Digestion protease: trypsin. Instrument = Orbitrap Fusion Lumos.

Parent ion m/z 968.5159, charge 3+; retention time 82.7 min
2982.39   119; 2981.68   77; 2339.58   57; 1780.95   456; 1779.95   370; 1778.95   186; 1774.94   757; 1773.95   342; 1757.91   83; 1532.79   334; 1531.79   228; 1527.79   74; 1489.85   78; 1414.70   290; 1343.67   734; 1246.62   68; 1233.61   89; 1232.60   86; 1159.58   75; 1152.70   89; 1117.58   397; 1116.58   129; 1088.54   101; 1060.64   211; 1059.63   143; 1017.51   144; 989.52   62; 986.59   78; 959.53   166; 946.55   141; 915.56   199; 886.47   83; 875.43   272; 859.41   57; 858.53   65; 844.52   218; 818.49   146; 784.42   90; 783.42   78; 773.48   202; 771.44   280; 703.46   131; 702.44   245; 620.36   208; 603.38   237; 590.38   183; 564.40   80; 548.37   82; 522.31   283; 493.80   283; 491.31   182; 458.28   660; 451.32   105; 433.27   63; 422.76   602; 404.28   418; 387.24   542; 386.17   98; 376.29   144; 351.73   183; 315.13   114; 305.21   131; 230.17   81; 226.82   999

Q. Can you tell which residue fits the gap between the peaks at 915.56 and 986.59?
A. The gap comes to 71.03. The residue that fits is alanine (A), residue mass 71.04.

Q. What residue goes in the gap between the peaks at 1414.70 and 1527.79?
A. For a gap of 113.09, the match is leucine or isoleucine (L/I), with residue mass 113.08.

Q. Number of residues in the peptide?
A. It contains 27 residues.

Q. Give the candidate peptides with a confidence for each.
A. (tmtpro)-QAVVAAAAGADFIAPSAAMDGQVQAIR, 99%

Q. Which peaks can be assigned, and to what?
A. y7 (771.44) | y8 (886.47) | y9 (1017.51) | y10 (1088.54) | y11 (1159.58) | y12 (1246.62) | y13 (1343.67) | y14 (1414.70) | y15 (1527.79) | b1 (433.27) | b3 (603.38) | b4 (702.44) | b5 (773.48) | b6 (844.52) | b7 (915.56) | b8 (986.59) | b13 (1489.85) | internal AGAD (315.13) | tag ion (305.21)
Likely also present: (tmtpro)-VSVLDQIPNVNFER/2 at m/z 967.54, with b2 (491.31) | b3 (590.38) | b4 (703.46) | b5 (818.49) | y7 (875.43) | b6 (946.55) | b7 (1059.63) | y9 (1116.58)